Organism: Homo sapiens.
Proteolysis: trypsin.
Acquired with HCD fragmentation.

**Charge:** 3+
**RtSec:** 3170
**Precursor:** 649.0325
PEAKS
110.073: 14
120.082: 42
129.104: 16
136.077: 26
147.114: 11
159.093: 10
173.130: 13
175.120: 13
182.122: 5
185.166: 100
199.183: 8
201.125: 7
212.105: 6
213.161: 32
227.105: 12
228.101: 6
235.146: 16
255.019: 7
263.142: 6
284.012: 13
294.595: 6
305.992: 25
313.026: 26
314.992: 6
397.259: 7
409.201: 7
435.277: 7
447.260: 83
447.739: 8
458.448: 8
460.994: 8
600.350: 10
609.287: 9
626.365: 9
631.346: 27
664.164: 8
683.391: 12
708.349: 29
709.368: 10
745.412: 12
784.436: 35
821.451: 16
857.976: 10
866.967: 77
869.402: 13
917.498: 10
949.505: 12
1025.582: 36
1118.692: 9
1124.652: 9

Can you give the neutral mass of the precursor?
The neutral mass is 1944.076 Da, from (m/z − 1.00728) × 3.

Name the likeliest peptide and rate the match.
LVGWIDHVLQTGGATHLK (prob. 0.99)

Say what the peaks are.
imm(H): 110.073
y1-H2O: 129.104
y1: 147.114
imm(W): 159.093
a2: 185.166
b2: 213.161
y3: 397.259
y6: 626.365
y7: 683.391
y14++: 745.412
y8: 784.436
y16++: 866.967
y10: 1025.582
y11: 1124.652